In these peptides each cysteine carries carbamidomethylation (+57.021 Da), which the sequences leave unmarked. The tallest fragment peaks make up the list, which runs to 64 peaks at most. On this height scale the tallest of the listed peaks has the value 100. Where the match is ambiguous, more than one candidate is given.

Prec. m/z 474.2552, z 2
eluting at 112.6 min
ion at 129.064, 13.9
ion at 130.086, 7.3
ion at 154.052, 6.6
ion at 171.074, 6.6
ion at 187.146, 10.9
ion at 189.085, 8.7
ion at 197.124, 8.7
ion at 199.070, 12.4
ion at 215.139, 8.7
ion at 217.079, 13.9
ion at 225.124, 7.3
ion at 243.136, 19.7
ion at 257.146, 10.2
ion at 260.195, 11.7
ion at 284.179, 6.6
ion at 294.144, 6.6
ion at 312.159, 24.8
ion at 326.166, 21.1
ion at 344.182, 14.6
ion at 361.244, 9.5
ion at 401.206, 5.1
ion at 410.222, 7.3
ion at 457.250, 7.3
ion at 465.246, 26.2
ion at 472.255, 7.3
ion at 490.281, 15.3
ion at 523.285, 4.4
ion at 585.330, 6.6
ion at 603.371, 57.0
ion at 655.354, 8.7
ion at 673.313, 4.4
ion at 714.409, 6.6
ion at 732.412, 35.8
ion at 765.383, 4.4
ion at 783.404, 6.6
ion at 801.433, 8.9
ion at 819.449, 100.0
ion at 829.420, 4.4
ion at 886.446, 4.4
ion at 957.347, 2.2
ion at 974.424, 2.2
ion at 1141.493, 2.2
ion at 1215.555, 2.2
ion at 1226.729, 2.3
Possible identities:
  GASELETLK, firm
Modifications: none; Precursor mass error: -1.3 ppm; Intensity explained: 65%; Cleavages seen: 6 of 8; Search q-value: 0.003
Marked peaks:
y7	819.449
y5	603.371
y6	732.412
precursor-H2O++	465.246
y4	490.281
internal-LET	344.182
b2	129.064
internal-SE	217.079
internal-SE-H2O	199.070
y2	260.195
y3	361.244
y7-H2O	801.433
internal-SE-CO	189.085
internal-TL	215.139
y1-NH3	130.086
y7++	410.222
y6-H2O	714.409
b8-H2O	783.404

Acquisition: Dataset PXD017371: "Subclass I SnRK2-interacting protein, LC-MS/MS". Species: Arabidopsis thaliana. Subclass I SnRK2-GFP or GFP-only expressing Arabidopsis seedlings were treated with mannitol and immunoprecipitated with anti-GFP beads to find interacting proteins. Identified by LC-MS/MS, with GFP-only plants as the control for nonspecific binders. Recorded for this sample: material: seedlings, GFP immunoprecipitate; extract: anti-GFP co-immunoprecipitation. Proteolytic enzyme: trypsin. Instrument used: TripleTOF 5600.